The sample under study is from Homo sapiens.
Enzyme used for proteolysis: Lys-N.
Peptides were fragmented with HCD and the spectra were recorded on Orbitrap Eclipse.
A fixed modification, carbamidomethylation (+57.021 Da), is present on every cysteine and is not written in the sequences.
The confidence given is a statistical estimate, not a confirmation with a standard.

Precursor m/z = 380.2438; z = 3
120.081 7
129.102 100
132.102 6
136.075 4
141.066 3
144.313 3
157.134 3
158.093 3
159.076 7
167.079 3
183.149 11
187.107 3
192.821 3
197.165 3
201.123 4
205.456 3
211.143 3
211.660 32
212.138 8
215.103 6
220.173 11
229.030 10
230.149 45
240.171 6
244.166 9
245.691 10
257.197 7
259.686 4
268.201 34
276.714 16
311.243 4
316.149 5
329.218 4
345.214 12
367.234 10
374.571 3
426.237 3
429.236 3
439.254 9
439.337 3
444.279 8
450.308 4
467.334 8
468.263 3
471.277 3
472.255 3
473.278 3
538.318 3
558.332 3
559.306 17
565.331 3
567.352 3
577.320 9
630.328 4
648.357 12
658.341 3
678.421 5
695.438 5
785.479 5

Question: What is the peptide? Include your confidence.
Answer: KKPILDVTKP
Est. probability: 99%

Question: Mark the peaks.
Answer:
y2	244.166
y3	345.214
y4	444.279
y5	559.306
y7	785.479
b2	257.197
b2 2+	129.102
b4	467.334
b6	695.438
b2-NH3	240.171
b4-NH3	450.308
b6-NH3	678.421
a4	439.337
precursor-NH3 3+	374.571
int(DVT)	316.149
int(VTK)	329.218
int(LDVT)	429.236
int(PILD)	439.254

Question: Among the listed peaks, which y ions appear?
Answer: y2, y3, y4, y5 and y7.